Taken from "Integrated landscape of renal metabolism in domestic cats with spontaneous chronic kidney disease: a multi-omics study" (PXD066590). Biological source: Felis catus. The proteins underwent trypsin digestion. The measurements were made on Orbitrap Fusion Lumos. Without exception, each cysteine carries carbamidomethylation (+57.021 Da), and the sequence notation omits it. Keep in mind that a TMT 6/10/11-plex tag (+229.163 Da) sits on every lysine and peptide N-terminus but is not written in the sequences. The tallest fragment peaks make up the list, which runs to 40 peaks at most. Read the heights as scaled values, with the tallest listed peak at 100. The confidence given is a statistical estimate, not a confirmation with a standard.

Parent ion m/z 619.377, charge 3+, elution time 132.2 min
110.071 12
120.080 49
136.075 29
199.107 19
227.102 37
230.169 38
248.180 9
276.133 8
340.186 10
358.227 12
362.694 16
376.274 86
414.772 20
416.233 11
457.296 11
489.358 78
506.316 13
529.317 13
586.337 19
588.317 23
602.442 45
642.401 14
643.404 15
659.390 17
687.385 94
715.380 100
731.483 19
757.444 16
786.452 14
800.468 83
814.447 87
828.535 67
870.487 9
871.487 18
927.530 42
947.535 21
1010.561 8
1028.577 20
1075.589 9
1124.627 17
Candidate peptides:
- QVEEVLTPEILK [very high]
PTMs: only the fixed ones
Chemical formula: C79[13C]8H148N16[15N]2O25
Monoisotopic mass: 1855.1072 Da
Bond coverage: 11 of 11
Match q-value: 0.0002
From protein: Serpin domain-containing protein (SERPINA4, A0ABI7Y395)
Protein positions: 314-325
Protein's organism: Felis catus
Residues whose order the peaks leave open: none
Peak assignments: 376.27 -> y1, 489.36 -> y2, 602.44 -> y3, 731.48 -> y4, 828.54 -> y5, 414.77 -> y5(2+), 358.23 -> b1, 457.30 -> b2, 586.34 -> b3, 715.38 -> b4, 814.45 -> b5, 927.53 -> b6, 1028.58 -> b7, 1010.56 -> b7-18, 687.39 -> a4, 786.45 -> a5, 199.11 -> int. TP, 227.10 -> int. PE, 340.19 -> int. PEI, 230.17 -> whole tag